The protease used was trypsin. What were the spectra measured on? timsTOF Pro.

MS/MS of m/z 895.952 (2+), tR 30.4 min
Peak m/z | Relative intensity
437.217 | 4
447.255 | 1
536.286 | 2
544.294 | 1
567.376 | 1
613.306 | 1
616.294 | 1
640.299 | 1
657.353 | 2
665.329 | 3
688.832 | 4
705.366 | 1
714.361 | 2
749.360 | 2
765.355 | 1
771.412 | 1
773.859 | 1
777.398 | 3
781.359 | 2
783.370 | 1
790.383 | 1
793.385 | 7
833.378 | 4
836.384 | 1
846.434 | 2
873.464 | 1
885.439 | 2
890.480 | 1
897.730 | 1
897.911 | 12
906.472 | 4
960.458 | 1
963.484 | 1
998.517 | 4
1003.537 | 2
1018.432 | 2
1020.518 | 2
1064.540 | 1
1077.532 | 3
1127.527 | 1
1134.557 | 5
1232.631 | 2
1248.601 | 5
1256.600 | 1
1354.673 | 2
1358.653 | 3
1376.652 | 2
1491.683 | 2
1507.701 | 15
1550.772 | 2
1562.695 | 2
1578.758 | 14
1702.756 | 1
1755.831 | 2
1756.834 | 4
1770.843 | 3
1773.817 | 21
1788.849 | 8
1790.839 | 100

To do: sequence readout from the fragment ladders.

With m/z 895.952 and charge 2+, the precursor has a neutral mass of 1789.889 Da.

We read the y series from the C-terminus, starting from water plus a proton (19.018):
y ion 437.217: +418.199 = a gap, not read here
y ion 536.286: +99.069 = V
y ion 665.329: +129.043 = E
y ion 793.385: +128.056 = Q
y ion 906.472: +113.087 = L/I
y ion 1020.518: +114.046 = N
y ion 1077.532: +57.014 = G
y ion 1134.557: +57.025 = G
y ion 1248.601: +114.044 = N
y ion 1376.652: +128.051 = Q
y ion 1507.701: +131.049 = M
y ion 1578.758: +71.057 = A
What remains between the final y ion and the whole peptide (MH+)? 212.14 = a gap consistent with L/I + V

From the N-terminus, the b series, with one proton (1.007) as its origin:
b ion 714.361: +713.354 = a gap, not read here
b ion 885.439: +171.078 = a gap consistent with G + N
b ion 998.517: +113.078 = L/I
b ion 1354.673: +356.156 = a gap, not read here
Subtracting water and the last b ion from MH+: 418.21 = a gap, not read here

These singly charged ions give only part of the sequence: <gap 212.14>AMQNGGNLQEV<gap 418.199>. Mass does not tell L from I, so L stands for either.

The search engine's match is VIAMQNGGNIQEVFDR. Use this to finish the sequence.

The gap of 212.14 is VI, calculated 212.152.
The gap of 418.199 is FDR, calculated 418.196.
Peptide mass: 1789.878 Da (calculated).

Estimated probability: 99%
Assignments:
m/z 1507.70: y13+
m/z 1578.76: y14+
m/z 793.39: y6+
m/z 1134.56: y10+
m/z 1248.60: y11+
m/z 437.22: y3+
m/z 688.83: y12++
m/z 998.52: b10+
m/z 906.47: y7+
m/z 1077.53: y9+
m/z 665.33: y5+
m/z 1358.65: y12-H2O+
m/z 714.36: b7+
m/z 1020.52: y8+
m/z 1376.65: y12+
m/z 781.36: y14-NH3++
m/z 536.29: y4+
m/z 885.44: b9+
m/z 1354.67: b13+
m/z 616.29: y11-NH3++